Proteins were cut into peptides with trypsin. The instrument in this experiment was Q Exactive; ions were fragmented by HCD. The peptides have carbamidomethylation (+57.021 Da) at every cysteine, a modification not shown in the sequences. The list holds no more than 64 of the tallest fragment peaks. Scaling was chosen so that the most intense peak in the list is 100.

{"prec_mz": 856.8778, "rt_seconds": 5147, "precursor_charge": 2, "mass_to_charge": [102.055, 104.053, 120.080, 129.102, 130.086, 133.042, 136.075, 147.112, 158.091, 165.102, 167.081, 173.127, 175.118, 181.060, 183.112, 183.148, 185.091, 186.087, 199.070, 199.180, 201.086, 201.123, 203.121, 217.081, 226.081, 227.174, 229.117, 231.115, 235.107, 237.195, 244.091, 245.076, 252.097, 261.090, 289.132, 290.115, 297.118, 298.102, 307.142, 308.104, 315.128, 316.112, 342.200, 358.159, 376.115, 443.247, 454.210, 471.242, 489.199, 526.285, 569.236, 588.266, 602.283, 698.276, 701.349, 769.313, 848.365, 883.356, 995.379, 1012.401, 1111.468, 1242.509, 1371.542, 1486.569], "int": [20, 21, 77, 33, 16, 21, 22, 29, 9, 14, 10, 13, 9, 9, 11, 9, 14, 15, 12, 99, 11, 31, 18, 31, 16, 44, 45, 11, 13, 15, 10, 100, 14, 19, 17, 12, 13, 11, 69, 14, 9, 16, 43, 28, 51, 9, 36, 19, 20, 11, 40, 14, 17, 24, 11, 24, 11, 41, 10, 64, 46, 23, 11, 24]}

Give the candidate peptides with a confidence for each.
ILDEMVENAEDFCK
Posterior probability: 99%

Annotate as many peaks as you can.
245.076 = int. DE, 199.180 = a2, 120.080 = F immonium, 307.142 = y2, 1012.401 = y8, 376.115 = int. DEM, 1111.468 = y9, 229.117 = int. LD, 227.174 = b2, 342.200 = b3, 883.356 = y7, 569.236 = y4, 454.210 = y3, 129.102 = y1-H2O, 217.081 = int. DE-CO, 201.123 = int. LD-CO, 147.112 = y1, 358.159 = int. LDE, 1486.569 = y12, 769.313 = y6, 698.276 = y5, 1242.509 = y10, 104.053 = M immonium, 133.042 = C(cam) immonium, 102.055 = E immonium, 489.199 = int. LDEM, 471.242 = b4, 261.090 = int. EM, 203.121 = int. MV-CO, 602.283 = b5, 289.132 = y2-H2O, 130.086 = y1-NH3, 226.081 = int. EN-H2O, 316.112 = int. AED, 186.087 = int. NA, 308.104 = int. FC, 297.118 = int. ENA-H2O, 290.115 = y2-NH3, 701.349 = b6, 848.365 = parent-NH3²⁺, 298.102 = int. AED-H2O, 201.086 = int. AE, 231.115 = int. MV, 1371.542 = y11, 244.091 = int. EN, 995.379 = y8-NH3, 315.128 = int. ENA, 443.247 = a4, 158.091 = int. NA-CO

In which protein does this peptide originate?
serine--tRNA ligase (bma-sars-1, A0A0K0J7L3), residues 340 to 353.

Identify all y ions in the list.
y1, y2, y3, y4, y5, y6, y7, y8, y9, y10, y11 and y12.

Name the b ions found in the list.
b2, b3, b4, b5 and b6.